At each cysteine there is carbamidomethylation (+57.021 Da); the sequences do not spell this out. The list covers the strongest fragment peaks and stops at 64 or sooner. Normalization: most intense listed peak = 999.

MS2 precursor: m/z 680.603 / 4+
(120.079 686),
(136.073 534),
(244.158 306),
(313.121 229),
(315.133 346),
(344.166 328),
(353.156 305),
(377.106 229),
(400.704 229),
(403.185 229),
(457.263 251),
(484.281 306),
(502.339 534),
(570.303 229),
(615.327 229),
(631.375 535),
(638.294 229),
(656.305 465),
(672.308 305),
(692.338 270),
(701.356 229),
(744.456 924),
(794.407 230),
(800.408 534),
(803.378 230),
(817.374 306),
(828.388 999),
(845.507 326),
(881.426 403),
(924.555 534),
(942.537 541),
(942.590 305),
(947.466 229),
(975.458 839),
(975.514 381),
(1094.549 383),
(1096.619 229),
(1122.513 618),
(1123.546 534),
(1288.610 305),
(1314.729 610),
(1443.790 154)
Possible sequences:
  RQWVEEFFPSVSLGDPTLETLLR - high
PTMs: none; Formula: C125H191N31O37; Theoretical neutral mass: 2718.4017 Da; Matched intensity: 44%; Bond coverage: 7 of 22; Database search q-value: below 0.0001; Species: Homo sapiens
Fragment matches:
imm. F 120.079
int(LETL) 457.263
y4 502.339
y5 631.375
y6 744.456
b13-H2O(2+) 794.407
b6 828.388
y7 845.507
y8-H2O 924.555
a7 947.466
b7 975.458
y10-H2O 1096.619
b10-H2O 1288.610
y12 1314.729

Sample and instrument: Organism: Homo sapiens. Deep one-shot shotgun proteome profiling of an adult human dermal fibroblast cell line using a two-meter monolithic silica C18 capillary column without prefractionation. Triplicate measurements were merged to build a customised protein database for a project on iPS cells. Enzyme used for proteolysis: trypsin. The data come from TripleTOF 5600.